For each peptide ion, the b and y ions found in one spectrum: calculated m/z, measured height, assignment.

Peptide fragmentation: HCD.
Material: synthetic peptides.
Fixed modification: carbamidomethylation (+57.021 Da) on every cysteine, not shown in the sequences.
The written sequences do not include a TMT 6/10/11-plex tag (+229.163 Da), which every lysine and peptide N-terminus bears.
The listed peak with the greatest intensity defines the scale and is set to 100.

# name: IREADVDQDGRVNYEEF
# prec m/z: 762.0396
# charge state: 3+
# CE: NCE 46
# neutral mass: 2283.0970
ProductMz | Relative intensity | label
166.086 | 59 | y1
250.181 | 18 | b2^2+
314.703 | 16 | b3^2+
343.254 | 26 | b1
350.221 | 9 | b4^2+
407.735 | 100 | b5^2+
424.171 | 3 | y3
457.269 | 5 | b6^2+
499.355 | 5 | b2
514.782 | 60 | b7^2+
578.812 | 6 | b8^2+
628.398 | 2 | b3
636.325 | 15 | b9^2+
664.836 | 6 | b10^2+
699.435 | 4 | b4
742.886 | 1 | b11^2+
814.462 | 21 | b5
913.530 | 3 | b6
1013.469 | 5 | y8
1028.557 | 11 | b7
1271.643 | 3 | b9
1328.664 | 2 | b10

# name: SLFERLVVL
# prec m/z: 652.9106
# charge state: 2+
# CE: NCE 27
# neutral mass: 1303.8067
ProductMz | Relative intensity | label
132.102 | 3 | y1
231.170 | 15 | y2
317.202 | 9 | b1
430.286 | 9 | b2
431.753 | 18 | b5^2+
488.295 | 6 | b6^2+
537.829 | 44 | b7^2+
577.355 | 5 | b3
587.363 | 100 | b8^2+
599.424 | 12 | y5
706.397 | 13 | b4
875.535 | 8 | y7
988.619 | 4 | y8

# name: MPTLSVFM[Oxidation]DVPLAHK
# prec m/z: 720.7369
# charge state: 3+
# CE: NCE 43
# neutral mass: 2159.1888
ProductMz | Relative intensity | label
257.171 | 39 | y2^2+
292.690 | 25 | y3^2+
349.232 | 9 | y4^2+
361.211 | 65 | b1
376.276 | 100 | y1
397.758 | 26 | y5^2+
458.263 | 4 | b2
513.335 | 79 | y2
559.311 | 32 | b3
584.372 | 52 | y3
672.395 | 38 | b4
697.456 | 17 | y4
759.427 | 83 | b5
794.509 | 74 | y5
858.496 | 50 | b6
893.577 | 4 | y6
1005.564 | 15 | b7
1008.604 | 3 | y7
1267.626 | 4 | b9